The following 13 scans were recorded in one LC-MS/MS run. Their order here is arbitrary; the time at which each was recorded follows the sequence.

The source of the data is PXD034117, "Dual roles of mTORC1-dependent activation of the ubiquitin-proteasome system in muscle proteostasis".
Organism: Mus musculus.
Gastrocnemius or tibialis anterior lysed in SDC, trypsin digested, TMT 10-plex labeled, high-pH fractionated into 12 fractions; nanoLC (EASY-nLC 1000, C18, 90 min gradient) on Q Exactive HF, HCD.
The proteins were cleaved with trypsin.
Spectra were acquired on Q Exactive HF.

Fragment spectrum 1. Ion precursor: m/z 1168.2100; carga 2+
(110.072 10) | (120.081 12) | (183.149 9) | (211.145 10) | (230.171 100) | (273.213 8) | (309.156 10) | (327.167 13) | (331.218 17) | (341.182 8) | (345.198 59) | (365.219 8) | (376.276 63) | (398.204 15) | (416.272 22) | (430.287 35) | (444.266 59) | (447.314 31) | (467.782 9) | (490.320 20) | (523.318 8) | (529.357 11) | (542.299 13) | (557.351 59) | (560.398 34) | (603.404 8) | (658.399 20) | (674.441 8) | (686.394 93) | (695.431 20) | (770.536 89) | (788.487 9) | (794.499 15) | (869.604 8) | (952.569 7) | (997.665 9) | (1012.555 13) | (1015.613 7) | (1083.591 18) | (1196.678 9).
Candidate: (tmt)-DVLEPTQALAAGAVPILAK(tmt)
Chance of being right: 99%
Labelled peaks: {"376.276": "y1", "447.314": "y2", "560.398": "y3", "770.536": "y5", "869.604": "y6", "997.665": "y8", "345.198": "b1", "444.266": "b2", "557.351": "b3", "686.394": "b4", "1012.555": "b7", "1083.591": "b8", "1196.678": "b9", "430.287": "y2-NH3", "416.272": "a2", "529.357": "a3", "658.399": "a4", "183.149": "internal PI-CO", "211.145": "internal PI", "309.156": "internal PTQ-H2O", "327.167": "internal PTQ", "398.204": "internal PTQA", "230.171": "tag ion"}
tR = 87.6 min

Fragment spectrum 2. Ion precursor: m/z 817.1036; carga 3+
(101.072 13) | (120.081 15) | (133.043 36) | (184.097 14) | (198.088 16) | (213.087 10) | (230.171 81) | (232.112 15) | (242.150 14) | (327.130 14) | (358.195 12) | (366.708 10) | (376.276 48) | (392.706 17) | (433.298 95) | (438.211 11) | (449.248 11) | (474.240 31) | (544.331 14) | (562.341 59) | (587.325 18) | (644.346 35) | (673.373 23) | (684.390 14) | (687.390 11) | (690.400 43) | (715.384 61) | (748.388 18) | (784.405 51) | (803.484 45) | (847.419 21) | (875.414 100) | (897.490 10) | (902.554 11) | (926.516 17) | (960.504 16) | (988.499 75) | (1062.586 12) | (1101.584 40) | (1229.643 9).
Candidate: (tmt)-EDLGAC(cam)LLQSAC(cam)VLQEGK(tmt)
Chance of being right: 99%
Labelled peaks: {"376.276": "y1", "433.298": "y2", "562.341": "y3", "690.400": "y4", "803.484": "y5", "902.554": "y6", "1062.586": "y7", "474.240": "b2", "587.325": "b3", "644.346": "b4", "715.384": "b5", "875.414": "b6", "988.499": "b7", "1101.584": "b8", "1229.643": "b9", "544.331": "y3-H2O", "673.373": "y4-NH3", "687.390": "a5", "847.419": "a6", "960.504": "a7", "242.150": "internal LQ", "101.072": "imm(Q)", "133.043": "imm(C(cam))", "230.171": "tag ion"}
tR = 83.5 min

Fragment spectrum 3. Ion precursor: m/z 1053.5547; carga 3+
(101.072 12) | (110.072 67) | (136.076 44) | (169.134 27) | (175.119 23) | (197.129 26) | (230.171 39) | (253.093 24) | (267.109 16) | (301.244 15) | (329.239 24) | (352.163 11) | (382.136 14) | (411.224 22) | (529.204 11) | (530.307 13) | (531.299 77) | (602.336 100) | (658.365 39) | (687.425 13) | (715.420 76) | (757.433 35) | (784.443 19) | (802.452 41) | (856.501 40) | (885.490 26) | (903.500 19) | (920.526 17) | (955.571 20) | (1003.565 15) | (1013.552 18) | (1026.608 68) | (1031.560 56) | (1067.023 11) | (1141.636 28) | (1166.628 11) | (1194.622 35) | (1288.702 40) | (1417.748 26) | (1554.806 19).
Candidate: (tmt)-VSDAISTQYPVVDHEFDAVVVGAGGAGLR
Chance of being right: 99%
Labelled peaks: {"175.119": "y1", "530.307": "y6", "658.365": "y8", "757.433": "y9", "856.501": "y10", "955.571": "y11", "1026.608": "y12", "1141.636": "y13", "1288.702": "y14", "1417.748": "y15", "1554.806": "y16", "329.239": "b1", "531.299": "b3", "602.336": "b4", "715.420": "b5", "802.452": "b6", "903.500": "b7", "1031.560": "b8", "1194.622": "b9", "1067.023": "b17^2", "784.443": "b6-H2O", "885.490": "b7-H2O", "1013.552": "b8-H2O", "301.244": "a1", "687.425": "a5", "1003.565": "a8", "1166.628": "a9", "169.134": "internal PV-CO", "197.129": "internal PV", "253.093": "internal DH", "267.109": "internal HE", "352.163": "internal VDH", "382.136": "internal DHE", "411.224": "internal PVVD", "529.204": "internal DHEF", "101.072": "imm(Q)", "110.072": "imm(H)", "136.076": "imm(Y)", "230.171": "tag ion"}
tR = 80.9 min

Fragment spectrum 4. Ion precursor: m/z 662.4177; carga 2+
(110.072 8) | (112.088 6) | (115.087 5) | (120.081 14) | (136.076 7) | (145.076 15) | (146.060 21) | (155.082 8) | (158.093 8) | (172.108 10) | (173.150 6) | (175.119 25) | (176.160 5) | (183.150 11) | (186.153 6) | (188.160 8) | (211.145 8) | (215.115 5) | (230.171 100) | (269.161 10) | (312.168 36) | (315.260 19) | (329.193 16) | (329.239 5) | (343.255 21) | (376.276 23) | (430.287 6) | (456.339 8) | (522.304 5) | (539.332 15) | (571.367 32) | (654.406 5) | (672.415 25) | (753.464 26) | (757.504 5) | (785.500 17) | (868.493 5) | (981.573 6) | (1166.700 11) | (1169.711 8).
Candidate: (tmt)-LLDTLPLPGR
Chance of being right: 99%
Labelled peaks: {"175.119": "y1", "329.193": "y3", "539.332": "y5", "753.464": "y7", "868.493": "y8", "981.573": "y9", "343.255": "b1", "456.339": "b2", "571.367": "b3", "672.415": "b4", "785.500": "b5", "158.093": "y1-NH3", "215.115": "y2-NH3", "312.168": "y3-NH3", "522.304": "y5-NH3", "654.406": "b4-H2O", "315.260": "a1", "757.504": "a5", "155.082": "internal PG", "183.150": "internal LP-CO", "211.145": "internal LP", "112.088": "imm(R-NH3)", "230.171": "tag ion"}
tR = 75.1 min

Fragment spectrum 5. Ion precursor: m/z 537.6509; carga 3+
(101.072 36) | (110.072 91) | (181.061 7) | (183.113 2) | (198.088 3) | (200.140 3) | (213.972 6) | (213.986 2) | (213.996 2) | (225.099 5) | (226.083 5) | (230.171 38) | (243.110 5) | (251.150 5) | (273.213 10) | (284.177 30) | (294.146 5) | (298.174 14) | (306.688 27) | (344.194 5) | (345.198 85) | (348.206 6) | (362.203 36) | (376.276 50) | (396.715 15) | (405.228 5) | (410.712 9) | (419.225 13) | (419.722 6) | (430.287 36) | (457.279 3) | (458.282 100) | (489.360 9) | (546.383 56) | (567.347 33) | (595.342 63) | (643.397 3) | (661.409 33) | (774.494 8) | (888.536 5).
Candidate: (tmt)-DLHQNLDGLK(tmt)
Chance of being right: 99%
Labelled peaks: {"376.276": "y1", "489.360": "y2", "546.383": "y3", "661.409": "y4", "774.494": "y5", "888.536": "y6", "345.198": "b1", "458.282": "b2", "595.342": "b3", "298.174": "b3^2", "362.203": "b4^2", "419.225": "b5^2", "643.397": "y4-H2O", "410.712": "b5-NH3^2", "430.287": "a2", "567.347": "a3", "243.110": "internal QN", "251.150": "internal LH", "101.072": "imm(Q)", "110.072": "imm(H)", "230.171": "tag ion"}
tR = 41.8 min

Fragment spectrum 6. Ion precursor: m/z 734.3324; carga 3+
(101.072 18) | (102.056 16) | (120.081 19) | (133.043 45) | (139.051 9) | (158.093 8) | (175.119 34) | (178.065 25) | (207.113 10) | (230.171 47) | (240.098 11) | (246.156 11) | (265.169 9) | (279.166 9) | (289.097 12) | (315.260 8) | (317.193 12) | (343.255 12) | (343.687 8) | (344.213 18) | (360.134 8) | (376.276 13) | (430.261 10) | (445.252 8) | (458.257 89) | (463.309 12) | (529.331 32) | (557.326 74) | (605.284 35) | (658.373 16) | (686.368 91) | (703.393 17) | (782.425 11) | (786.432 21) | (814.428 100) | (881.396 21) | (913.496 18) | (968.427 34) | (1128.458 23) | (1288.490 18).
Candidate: (tmt)-NNVEQVC(cam)C(cam)SFEC(cam)QAAR
Chance of being right: 99%
Labelled peaks: {"175.119": "y1", "246.156": "y2", "317.193": "y3", "445.252": "y4", "605.284": "y5", "881.396": "y7", "968.427": "y8", "1128.458": "y9", "1288.490": "y10", "344.213": "b1", "458.257": "b2", "557.326": "b3", "686.368": "b4", "814.428": "b5", "913.496": "b6", "158.093": "y1-NH3", "430.261": "a2", "529.331": "a3", "658.373": "a4", "786.432": "a5", "289.097": "internal C(cam)Q", "360.134": "internal C(cam)QA", "101.072": "imm(Q)", "102.056": "imm(E)", "120.081": "imm(F)", "133.043": "imm(C(cam))", "230.171": "tag ion"}
tR = 44.7 min

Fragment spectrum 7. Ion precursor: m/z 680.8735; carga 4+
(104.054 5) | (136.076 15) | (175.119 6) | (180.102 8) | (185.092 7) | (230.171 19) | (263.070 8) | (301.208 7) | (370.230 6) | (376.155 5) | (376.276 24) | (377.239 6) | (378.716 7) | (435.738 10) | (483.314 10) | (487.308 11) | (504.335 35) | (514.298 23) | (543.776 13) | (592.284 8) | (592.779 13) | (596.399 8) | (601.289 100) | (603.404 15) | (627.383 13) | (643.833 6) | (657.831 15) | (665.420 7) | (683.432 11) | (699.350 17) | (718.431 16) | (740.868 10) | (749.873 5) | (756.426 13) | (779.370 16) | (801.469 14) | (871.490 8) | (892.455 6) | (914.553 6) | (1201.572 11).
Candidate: (tmt)-FHIENTDDLTTLIIM(ox)DVQK(tmt)
Chance of being right: 99%
Labelled peaks: {"376.276": "y1", "504.335": "y2", "603.404": "y3", "718.431": "y4", "377.239": "b1", "514.298": "b2", "627.383": "b3", "756.426": "b4", "378.716": "b4^2", "435.738": "b5^2", "543.776": "b7^2", "1201.572": "b8", "601.289": "b8^2", "657.831": "b9^2", "487.308": "y2-NH3", "801.469": "y5-CH4SO", "914.553": "y6-CH4SO", "592.284": "b8-H2O^2", "592.779": "b8-NH3^2", "699.350": "b10-H2O^2", "749.873": "b11-H2O^2", "263.070": "internal M(ox)D", "376.155": "internal IM(ox)D", "104.054": "imm(M)", "230.171": "tag ion"}
tR = 87.5 min

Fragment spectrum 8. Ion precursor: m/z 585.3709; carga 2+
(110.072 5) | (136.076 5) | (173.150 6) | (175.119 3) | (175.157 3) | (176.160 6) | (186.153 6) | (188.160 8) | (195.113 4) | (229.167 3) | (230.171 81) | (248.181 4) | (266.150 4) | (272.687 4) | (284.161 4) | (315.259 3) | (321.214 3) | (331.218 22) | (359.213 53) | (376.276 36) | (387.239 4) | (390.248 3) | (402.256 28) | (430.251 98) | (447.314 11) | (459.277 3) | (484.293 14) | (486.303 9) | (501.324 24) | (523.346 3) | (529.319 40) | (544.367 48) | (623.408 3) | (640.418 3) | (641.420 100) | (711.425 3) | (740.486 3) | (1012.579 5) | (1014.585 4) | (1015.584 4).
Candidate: (tmt)-EAVPPAK(tmt)
Chance of being right: 99%
Labelled peaks: {"376.276": "y1", "447.314": "y2", "544.367": "y3", "641.420": "y4", "321.214": "y4^2", "740.486": "y5", "359.213": "b1", "430.251": "b2", "529.319": "b3", "623.408": "y4-H2O", "331.218": "a1", "402.256": "a2", "501.324": "a3", "195.113": "internal PP", "266.150": "internal PPA", "230.171": "tag ion"}
tR = 27.5 min

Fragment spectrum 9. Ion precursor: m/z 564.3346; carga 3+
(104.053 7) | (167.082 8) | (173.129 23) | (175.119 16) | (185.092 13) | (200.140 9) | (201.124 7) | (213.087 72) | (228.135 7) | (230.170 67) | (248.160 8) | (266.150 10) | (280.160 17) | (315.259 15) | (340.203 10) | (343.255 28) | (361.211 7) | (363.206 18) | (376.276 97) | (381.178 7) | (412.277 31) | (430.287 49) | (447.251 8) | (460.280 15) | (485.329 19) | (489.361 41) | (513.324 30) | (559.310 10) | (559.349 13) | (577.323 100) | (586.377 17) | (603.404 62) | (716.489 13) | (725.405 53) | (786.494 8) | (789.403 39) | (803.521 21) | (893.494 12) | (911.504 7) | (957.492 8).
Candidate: (tmt)-ISM(ox)PDVSLNLK(tmt)
Chance of being right: 99%
Labelled peaks: {"376.276": "y1", "489.361": "y2", "603.404": "y3", "716.489": "y4", "803.521": "y5", "343.255": "b1", "430.287": "b2", "577.323": "b3", "789.403": "b5", "586.377": "y3-NH3", "786.494": "y5-NH3", "412.277": "b2-H2O", "513.324": "b3-CH4SO", "559.310": "b3-H2O", "725.405": "b5-CH4SO", "911.504": "b7-CH4SO", "957.492": "b7-H2O", "315.259": "a1", "173.129": "internal SL-CO", "185.092": "internal PD-CO", "200.140": "internal LN-CO", "201.124": "internal SL", "213.087": "internal PD", "228.135": "internal LN", "104.053": "imm(M)", "230.170": "tag ion"}
tR = 62.6 min

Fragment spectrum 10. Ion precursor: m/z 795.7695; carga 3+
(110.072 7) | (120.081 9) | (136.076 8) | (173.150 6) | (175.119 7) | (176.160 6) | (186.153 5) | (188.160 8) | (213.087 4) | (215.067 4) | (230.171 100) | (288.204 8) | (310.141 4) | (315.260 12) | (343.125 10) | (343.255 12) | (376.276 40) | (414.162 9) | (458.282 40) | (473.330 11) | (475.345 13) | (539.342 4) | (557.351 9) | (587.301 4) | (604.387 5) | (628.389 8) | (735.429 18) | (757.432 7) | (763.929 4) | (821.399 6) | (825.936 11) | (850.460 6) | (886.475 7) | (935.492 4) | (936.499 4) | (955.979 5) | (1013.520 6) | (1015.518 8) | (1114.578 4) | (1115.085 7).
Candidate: (tmt)-IDVAEEEK(tmt)YDMEVK(tmt)
Chance of being right: 99%
Labelled peaks: {"376.276": "y1", "475.345": "y2", "604.387": "y3", "735.429": "y4", "850.460": "y5", "1013.520": "y6", "343.255": "b1", "458.282": "b2", "557.351": "b3", "628.389": "b4", "757.432": "b5", "886.475": "b6", "1015.518": "b7", "825.936": "b10^2", "955.979": "b12^2", "539.342": "b3-H2O", "315.260": "a1", "136.076": "imm(Y)", "230.171": "tag ion"}
tR = 60.6 min

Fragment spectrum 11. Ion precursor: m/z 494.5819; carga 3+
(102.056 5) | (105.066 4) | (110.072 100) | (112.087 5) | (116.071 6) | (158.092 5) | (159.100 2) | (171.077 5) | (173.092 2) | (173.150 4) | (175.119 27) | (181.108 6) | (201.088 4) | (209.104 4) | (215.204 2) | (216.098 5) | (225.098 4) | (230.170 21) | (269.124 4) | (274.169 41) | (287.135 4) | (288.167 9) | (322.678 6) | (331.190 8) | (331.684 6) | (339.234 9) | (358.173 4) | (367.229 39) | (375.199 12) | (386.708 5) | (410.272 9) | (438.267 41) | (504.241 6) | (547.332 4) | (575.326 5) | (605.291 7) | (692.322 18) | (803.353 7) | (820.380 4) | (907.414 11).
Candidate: (tmt)-HAHSQSTEAER
Chance of being right: 99%
Labelled peaks: {"175.119": "y1", "375.199": "y3", "504.241": "y4", "605.291": "y5", "692.322": "y6", "820.380": "y7", "907.414": "y8", "367.229": "b1", "438.267": "b2", "575.326": "b3", "288.167": "b3^2", "331.684": "b4^2", "158.092": "y1-NH3", "287.135": "y2-NH3", "358.173": "y3-NH3", "803.353": "y7-NH3", "322.678": "b4-H2O^2", "386.708": "b5-H2O^2", "339.234": "a1", "410.272": "a2", "547.332": "a3", "173.092": "internal EA-CO", "181.108": "internal AH-CO", "201.088": "internal EA", "209.104": "internal AH", "216.098": "internal SQ", "225.098": "internal HS", "102.056": "imm(E)", "110.072": "imm(H)", "112.087": "imm(R-NH3)", "230.170": "tag ion"}
tR = 9.0 min

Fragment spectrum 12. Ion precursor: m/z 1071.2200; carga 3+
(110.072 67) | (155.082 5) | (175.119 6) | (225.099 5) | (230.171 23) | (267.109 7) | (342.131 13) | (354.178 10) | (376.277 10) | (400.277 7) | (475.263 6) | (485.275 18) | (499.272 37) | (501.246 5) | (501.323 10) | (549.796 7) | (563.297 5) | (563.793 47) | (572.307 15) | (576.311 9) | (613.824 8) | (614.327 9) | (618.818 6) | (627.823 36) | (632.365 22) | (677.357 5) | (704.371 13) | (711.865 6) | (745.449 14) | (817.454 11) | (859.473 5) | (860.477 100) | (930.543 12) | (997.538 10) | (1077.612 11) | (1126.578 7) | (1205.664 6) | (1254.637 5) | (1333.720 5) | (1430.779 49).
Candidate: (tmt)-GLTMLDHEQVSPEDPGAQFLIQTGSVGR
Chance of being right: 99%
Labelled peaks: {"175.119": "y1", "475.263": "y5", "576.311": "y6", "704.371": "y7", "817.454": "y8", "930.543": "y9", "1077.612": "y10", "1205.664": "y11", "1333.720": "y13", "1430.779": "y14", "400.277": "b2", "501.323": "b3", "632.365": "b4", "745.449": "b5", "860.477": "b6", "997.538": "b7", "499.272": "b7^2", "1126.578": "b8", "563.793": "b8^2", "1254.637": "b9", "627.823": "b9^2", "677.357": "b10^2", "618.818": "b9-H2O^2", "711.865": "b11-H2O^2", "155.082": "internal PG", "267.109": "internal HE", "342.131": "internal PED", "354.178": "internal PGAQ", "501.246": "internal PGAQF", "614.327": "internal PGAQFL", "110.072": "imm(H)", "230.171": "tag ion"}
tR = 77.2 min

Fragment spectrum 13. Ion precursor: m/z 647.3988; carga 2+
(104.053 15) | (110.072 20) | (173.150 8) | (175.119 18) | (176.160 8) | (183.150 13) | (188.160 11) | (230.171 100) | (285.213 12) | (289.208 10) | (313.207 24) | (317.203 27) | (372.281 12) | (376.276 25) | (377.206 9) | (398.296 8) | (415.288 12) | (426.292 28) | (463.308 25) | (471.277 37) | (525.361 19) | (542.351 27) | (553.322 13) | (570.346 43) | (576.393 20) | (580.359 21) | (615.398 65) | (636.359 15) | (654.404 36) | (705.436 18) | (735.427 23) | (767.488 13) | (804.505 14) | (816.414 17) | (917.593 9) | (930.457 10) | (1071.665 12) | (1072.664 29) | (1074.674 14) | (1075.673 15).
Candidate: (tmt)-M(ox)LVELSK(tmt)
Chance of being right: 99%
Labelled peaks: {"376.276": "y1", "463.308": "y2", "576.393": "y3", "705.436": "y4", "804.505": "y5", "917.593": "y6", "377.206": "b1", "426.292": "b2-CH4SO", "525.361": "b3-CH4SO", "654.404": "b4-CH4SO", "767.488": "b5-CH4SO", "615.398": "parent-CH4SO^2", "104.053": "imm(M)", "230.171": "tag ion"}
Another precursor seems to contribute: (tmt)-SPGVMDNPLVM(ox)HQLR, charge 3, m/z 647.01; its peaks: y1 175.119, b3 471.277, y4 553.322, b4 570.346, b6 816.414, b7 930.457
tR = 49.5 min